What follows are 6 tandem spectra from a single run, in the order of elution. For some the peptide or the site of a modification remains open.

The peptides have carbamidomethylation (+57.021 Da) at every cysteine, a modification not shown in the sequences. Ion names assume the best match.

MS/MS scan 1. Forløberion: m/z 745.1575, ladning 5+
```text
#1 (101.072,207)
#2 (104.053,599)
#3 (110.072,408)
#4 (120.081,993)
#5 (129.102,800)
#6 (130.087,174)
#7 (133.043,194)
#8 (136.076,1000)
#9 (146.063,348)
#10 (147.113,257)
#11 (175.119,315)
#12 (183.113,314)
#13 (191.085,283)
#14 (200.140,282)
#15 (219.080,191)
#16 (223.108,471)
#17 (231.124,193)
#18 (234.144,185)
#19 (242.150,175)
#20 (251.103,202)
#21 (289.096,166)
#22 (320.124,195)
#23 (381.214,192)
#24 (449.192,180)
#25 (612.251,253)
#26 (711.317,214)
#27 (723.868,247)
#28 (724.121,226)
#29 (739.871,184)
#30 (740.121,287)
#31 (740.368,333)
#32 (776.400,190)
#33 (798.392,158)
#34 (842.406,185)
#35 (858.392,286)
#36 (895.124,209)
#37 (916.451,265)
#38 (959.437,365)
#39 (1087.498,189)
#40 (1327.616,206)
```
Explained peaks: 147.113 is y1 +K, 234.144 is y2 +S, 381.214 is y3 +F, 842.406 is y7, 1327.616 is y12, 219.080 is b2 +MS, 129.102 is y1-H2O, 130.087 is y1-NH3, 191.085 is a2, 101.072 is immonium Q, 104.053 is immonium M, 110.072 is immonium H, 120.081 is immonium F, 133.043 is immonium C(cam), 136.076 is immonium Y
Top candidate: MSSYAFFVQTCREEHKKKHPDSSVNFAEFSK
How sure: 60%
Lower-ranked matches: something else, 40%
Measured neutral mass: 3720.751 Da

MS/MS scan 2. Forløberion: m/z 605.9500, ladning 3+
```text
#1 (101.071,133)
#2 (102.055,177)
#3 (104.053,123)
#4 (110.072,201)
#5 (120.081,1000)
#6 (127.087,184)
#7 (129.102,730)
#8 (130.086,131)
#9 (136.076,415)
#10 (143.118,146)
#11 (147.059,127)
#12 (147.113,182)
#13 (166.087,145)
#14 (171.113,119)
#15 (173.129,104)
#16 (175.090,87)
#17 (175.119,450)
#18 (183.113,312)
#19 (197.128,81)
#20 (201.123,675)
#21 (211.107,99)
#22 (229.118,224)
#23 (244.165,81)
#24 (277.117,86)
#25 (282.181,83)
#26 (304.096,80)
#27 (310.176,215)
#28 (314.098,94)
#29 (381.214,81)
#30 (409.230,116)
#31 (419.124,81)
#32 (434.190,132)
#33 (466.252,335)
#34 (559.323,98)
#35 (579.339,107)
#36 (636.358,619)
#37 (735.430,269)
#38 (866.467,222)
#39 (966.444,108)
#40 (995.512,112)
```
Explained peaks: 175.119 is y1 +R, 409.230 is y3 +PH, 466.252 is y4 +G, 579.339 is y5 +L, 636.358 is y6 +G, 735.430 is y7 +V, 866.467 is y8 +M, 995.512 is y9 +E, 229.118 is b2 +EV, 211.107 is b2-H2O, 310.176 is b3-H2O, 381.214 is b4-H2O, 102.055 is a1, 201.123 is a2, 143.118 is int VA-CO, 171.113 is int VA, 104.053 is immonium M, 110.072 is immonium H
Top candidate: EVVAM[Oxidation]DCEMVGLGPHR
How sure: 90%
Modified residues: oxidation on M5
Organism: Homo sapiens
Measured neutral mass: 1814.828 Da

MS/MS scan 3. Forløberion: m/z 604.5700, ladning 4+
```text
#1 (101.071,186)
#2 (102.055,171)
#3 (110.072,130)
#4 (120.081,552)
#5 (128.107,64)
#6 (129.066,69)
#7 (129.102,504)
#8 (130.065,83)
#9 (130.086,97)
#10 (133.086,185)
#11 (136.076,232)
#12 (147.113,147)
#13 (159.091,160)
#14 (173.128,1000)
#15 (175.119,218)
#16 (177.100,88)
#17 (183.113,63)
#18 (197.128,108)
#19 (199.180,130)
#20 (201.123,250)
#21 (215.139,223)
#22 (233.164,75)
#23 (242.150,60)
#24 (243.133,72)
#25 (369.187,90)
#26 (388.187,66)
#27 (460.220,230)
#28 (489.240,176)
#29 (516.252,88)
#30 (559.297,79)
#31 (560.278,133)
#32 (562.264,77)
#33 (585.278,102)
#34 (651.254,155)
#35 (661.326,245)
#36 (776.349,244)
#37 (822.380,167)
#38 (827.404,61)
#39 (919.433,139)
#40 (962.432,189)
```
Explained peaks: 175.119 is y1 +R, 489.240 is y4 +GQE, 560.278 is y5 +A, 661.326 is y6 +T, 776.349 is y7 +D, 962.432 is y8 +W, 201.123 is b2 +TV, 183.113 is b2-H2O, 173.128 is a2, 101.071 is immonium Q, 102.055 is immonium E, 159.091 is immonium W
Top candidate: TVEIN[Deamidated]GEKVKLQIWDTAGQER
How sure: 75%
Lower-ranked matches: TVEINGEKVKLQ[Deamidated]IWDTAGQER, 10%; something else, 15%
Measured neutral mass: 2414.251 Da

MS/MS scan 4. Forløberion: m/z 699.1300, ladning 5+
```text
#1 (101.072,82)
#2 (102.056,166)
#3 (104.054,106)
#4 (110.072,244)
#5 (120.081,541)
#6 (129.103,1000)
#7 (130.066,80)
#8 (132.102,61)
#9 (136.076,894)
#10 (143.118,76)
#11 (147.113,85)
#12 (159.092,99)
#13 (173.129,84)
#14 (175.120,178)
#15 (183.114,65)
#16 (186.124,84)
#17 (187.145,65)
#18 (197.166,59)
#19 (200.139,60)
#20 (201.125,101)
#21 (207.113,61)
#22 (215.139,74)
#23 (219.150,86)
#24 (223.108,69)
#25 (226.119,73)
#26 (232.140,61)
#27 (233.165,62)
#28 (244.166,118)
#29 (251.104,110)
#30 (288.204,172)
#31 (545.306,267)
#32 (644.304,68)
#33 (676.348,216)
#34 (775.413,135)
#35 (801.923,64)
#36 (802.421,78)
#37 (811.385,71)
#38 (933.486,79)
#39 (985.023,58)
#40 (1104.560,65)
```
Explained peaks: 175.120 is y1 +R, 288.204 is y2 +I, 545.306 is y5 +GAE, 676.348 is y6 +M, 775.413 is y7 +V, 933.486 is y9 +GT, 644.304 is b6, 226.119 is b2-NH3, 173.129 is int TV-CO, 183.114 is int TV-H2O, 201.125 is int TV, 101.072 is immonium Q, 102.056 is immonium E, 104.054 is immonium M, 120.081 is immonium F, 136.076 is immonium Y
Top candidate: NKDQGTYEDYVEGLRVFDKEGN[Deamidated]GTVMGAEIR
How sure: 35%
Lower-ranked matches: NKDQGTYEDYVEGLRVFDKEGNGTVMGAEIR via the M+1 peak, 20%; something else, 45%
Measured neutral mass: 3490.614 Da

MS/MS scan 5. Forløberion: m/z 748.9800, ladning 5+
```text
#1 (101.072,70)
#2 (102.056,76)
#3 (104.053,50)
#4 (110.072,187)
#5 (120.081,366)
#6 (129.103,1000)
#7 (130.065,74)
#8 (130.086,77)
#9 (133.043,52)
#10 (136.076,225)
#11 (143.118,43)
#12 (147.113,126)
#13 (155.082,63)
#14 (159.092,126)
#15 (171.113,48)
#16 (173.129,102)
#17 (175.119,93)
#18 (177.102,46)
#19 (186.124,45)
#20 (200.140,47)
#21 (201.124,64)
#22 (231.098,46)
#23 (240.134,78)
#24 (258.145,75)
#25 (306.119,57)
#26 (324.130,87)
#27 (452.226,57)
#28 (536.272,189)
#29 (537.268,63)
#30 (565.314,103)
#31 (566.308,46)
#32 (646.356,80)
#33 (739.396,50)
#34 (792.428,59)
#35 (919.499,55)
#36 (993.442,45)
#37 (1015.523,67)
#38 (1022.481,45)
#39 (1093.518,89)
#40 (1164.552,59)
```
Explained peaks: 147.113 is y1 +K, 536.272 is y4 +PYE, 792.428 is y6 +KQ, 1022.481 is y8 +DD, 1093.518 is y9 +A, 1164.552 is y10 +A, 565.314 is b5, 919.499 is b9, 129.103 is y1-H2O, 130.086 is y1-NH3, 258.145 is y2-H2O, 306.119 is int GEH-H2O, 324.130 is int GEH, 452.226 is int KGEH, 101.072 is immonium Q, 102.056 is immonium E, 104.053 is immonium M, 110.072 is immonium H, 136.076 is immonium Y, 159.092 is immonium W
Top candidate: IKGEHPGLSIGDVAKKLGEMWNNTAADDKQPYEK via the M+1 peak
How sure: 35%
Lower-ranked matches: IKGEHPGLSIGDVAKKLGEMWN[Deamidated]NTAADDKQPYEK, 10%; IKGEHPGLSIGDVAKKLGEMWNN[Deamidated]TAADDKQPYEK, 10%; something else, 45%
Measured neutral mass: 3739.864 Da (M+1 peak)

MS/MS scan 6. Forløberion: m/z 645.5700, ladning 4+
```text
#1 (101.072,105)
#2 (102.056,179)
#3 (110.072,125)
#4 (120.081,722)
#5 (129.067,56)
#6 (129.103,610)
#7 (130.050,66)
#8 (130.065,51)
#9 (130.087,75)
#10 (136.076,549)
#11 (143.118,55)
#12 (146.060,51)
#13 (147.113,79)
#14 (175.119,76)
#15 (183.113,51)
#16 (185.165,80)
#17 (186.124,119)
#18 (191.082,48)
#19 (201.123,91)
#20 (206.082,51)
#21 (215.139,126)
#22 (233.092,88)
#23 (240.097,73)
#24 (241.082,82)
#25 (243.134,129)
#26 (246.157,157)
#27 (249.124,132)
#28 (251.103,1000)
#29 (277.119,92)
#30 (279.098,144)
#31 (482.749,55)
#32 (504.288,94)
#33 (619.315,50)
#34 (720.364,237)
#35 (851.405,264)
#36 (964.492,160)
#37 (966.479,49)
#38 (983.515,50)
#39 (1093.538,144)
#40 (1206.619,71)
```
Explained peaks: 147.113 is y1 +K, 504.288 is y5, 619.315 is y6 +D, 720.364 is y7 +T, 851.405 is y8 +M, 964.492 is y9 +I, 482.749 is y9++, 1093.538 is y10 +E, 1206.619 is y11 +I, 279.098 is b2 +DY, 129.103 is y1-H2O, 130.087 is y1-NH3, 186.124 is y2-H2O, 251.103 is a2, 215.139 is int IE-CO, 243.134 is int IE, 249.124 is int FE-CO, 277.119 is int FE, 101.072 is immonium Q, 102.056 is immonium E, 120.081 is immonium F, 136.076 is immonium Y
Top candidate: DYFEQYGKIEVIEIMTDRGSGK via the M+1 peak
How sure: 90%
Modified residues: none
Measured neutral mass: 2578.251 Da (M+1 peak)

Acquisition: The sample originates from Homo sapiens. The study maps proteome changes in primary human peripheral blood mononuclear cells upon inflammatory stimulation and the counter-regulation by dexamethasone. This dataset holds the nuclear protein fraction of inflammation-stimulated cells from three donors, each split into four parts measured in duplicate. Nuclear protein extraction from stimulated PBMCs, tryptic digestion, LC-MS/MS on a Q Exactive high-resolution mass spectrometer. Sample details: material: peripheral blood mononuclear cells; treatment: inflammatory stimulation; extract: nuclear proteins; method: Q Exactive LC-MS/MS. The digestion used trypsin. Peptide fragmentation: HCD.